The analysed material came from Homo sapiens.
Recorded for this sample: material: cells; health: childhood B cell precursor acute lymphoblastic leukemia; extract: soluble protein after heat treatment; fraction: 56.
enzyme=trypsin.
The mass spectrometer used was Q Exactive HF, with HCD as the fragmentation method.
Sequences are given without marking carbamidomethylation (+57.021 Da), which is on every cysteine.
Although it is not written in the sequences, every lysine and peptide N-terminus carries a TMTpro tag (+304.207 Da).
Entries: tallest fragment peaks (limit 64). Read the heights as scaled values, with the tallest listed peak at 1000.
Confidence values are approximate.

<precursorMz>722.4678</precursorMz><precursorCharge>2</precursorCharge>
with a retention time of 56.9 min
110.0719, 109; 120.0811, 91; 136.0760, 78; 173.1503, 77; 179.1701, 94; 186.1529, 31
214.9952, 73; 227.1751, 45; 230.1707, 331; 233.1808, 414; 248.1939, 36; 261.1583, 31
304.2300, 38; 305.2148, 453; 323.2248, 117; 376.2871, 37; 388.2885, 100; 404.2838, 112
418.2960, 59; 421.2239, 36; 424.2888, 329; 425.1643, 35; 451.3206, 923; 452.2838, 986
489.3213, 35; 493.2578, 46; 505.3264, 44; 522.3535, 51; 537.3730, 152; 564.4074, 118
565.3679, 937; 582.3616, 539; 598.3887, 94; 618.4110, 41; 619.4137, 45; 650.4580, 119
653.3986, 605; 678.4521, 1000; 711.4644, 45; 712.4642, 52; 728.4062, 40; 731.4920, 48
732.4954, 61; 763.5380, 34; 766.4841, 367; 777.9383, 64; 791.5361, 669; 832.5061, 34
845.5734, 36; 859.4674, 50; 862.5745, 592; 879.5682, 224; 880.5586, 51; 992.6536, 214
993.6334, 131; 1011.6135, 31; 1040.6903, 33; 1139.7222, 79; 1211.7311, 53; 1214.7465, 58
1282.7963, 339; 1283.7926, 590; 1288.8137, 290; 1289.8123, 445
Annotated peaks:
| m/z | ion |
|---|---|
| 120.08 | F immonium |
| 227.18 | internal-LL |
| 305.21 | intact tag |
| 424.29 | a1 |
| 451.32 | y1 |
| 452.28 | b1 |
| 537.37 | a2 |
| 565.37 | b2 |
| 582.36 | y2 |
| 650.46 | a3 |
| 653.40 | y3 |
| 678.45 | b3 |
| 763.54 | a4 |
| 766.48 | y4 |
| 791.54 | b4 |
| 862.57 | b5 |
| 879.57 | y5 |
| 992.65 | y6 |
Top candidate: FLLLAMK (near certain)
Formula: C57[13C]14H120N10[15N]4O14S | Calculated monoisotopic mass: 1442.9180 Da | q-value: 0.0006 | Organism: Homo sapiens | Neutral mass: 1442.921 Da